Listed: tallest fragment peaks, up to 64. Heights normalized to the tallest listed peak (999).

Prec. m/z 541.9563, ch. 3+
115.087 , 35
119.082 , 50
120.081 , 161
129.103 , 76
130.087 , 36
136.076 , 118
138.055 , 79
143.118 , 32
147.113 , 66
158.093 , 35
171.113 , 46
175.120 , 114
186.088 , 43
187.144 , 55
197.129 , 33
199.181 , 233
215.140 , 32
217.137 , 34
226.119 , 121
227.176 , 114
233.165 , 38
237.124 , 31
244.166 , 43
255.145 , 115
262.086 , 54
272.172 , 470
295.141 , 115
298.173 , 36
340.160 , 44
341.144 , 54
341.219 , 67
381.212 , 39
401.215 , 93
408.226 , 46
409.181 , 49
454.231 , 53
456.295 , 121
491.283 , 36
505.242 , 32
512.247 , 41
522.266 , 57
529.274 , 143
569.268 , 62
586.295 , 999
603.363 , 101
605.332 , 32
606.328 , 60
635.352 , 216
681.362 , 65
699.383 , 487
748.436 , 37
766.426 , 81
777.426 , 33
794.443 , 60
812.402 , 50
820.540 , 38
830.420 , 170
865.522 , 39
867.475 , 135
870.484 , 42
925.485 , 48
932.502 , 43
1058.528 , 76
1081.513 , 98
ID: LINPQS(fo)LMLGQEPR
Confidence: 85%
PTMs: formylation on S6; Formula: C70H118N20O22S; Intensity explained: 60%; Cleavages seen: 11 of 13; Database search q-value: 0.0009; Protein: MPN domain-containing protein (SMACR_01502, A0A8S8ZL55); Taxon: Sordaria macrospora; Observed mass: 1622.847 Da
What each peak is: 143.118 = int. LG-CO; 158.093 = y1-NH3; 171.113 = int. LG; 175.120 = y1; 186.088 = int. GQ; 199.181 = a2; 226.119 = int. PQ; 227.176 = b2; 255.145 = y2-NH3; 272.172 = y2; 340.160 = int. NPQ; 341.144 = int. PQS(fo); 341.219 = b3; 401.215 = y3; 454.231 = int. PQS(fo)L; 512.247 = y4-NH3; 529.274 = y4; 569.268 = y5-NH3; 586.295 = y5; 681.362 = b6; 699.383 = y6; 794.443 = b7; 830.420 = y7; 925.485 = b8; 1058.528 = y9

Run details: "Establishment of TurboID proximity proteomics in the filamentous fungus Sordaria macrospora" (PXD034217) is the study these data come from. The sample analysed here came from Sordaria macrospora. The sample: material: mycelium; medium: Sordaria Westergaard's medium with 50 nM biotin and 40 mg/L arginine; time: 4 days growth; treatment: biotin boost 10 µM, 30 min; extract: biotin affinity purification (Strep-Tactin). Digestion: trypsin. The experiment used Q Exactive HF as its mass spectrometer. Fragment m/z values are singly charged equivalents where a charge could be assigned, and as recorded otherwise.